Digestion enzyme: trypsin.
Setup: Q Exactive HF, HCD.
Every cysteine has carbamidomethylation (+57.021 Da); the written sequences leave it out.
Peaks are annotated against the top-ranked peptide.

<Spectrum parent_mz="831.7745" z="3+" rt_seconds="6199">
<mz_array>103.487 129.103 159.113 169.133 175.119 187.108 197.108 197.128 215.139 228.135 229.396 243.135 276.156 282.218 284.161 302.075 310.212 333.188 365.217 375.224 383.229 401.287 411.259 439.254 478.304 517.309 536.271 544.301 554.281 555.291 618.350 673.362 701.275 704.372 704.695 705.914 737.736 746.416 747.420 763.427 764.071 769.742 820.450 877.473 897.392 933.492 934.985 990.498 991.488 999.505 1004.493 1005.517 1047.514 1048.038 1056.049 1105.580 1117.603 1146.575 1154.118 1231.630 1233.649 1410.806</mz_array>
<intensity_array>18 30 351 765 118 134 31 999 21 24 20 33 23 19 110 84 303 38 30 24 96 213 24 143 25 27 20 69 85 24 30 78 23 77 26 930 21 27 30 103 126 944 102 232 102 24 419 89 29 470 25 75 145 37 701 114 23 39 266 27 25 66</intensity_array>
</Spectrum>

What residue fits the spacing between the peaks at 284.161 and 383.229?
The separation is 99.068, consistent with valine (V) at residue mass 99.068.

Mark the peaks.
  197.128 VP internal
  769.742 y20(3+)
  705.914 y12(2+)
  169.133 VP-CO internal
  1056.049 y18(2+)
  999.505 y17(2+)
  934.985 y16(2+)
  159.113 a2
  310.212 PVI internal
  1154.118 y20(2+)
  877.473 y15(2+)
  401.287 y3
  439.254 PVIE internal
  187.108 b2
  175.119 y1
  1105.580 y19(2+)
  284.161 b3
  763.427 y13(2+)
  820.450 y14(2+)
  383.229 b4
  990.498 y17-H2O(2+)
  554.281 PVIED internal
  544.301 y9(2+)
  243.135 IE internal
  365.217 b4-H2O
  478.304 b5-H2O
  228.135 IN internal
  215.139 IE-CO internal

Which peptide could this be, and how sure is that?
{"SVPVIEDNNDPIINGFRPDLLR": "99%"}
Further peaks fit a co-eluting peptide: KGAPYATDSLLNLVDADQTALSAR (3+), giving y3 333.188, y5 517.309, y7 746.416, y10 1047.514, y11 1146.575, b12 1231.630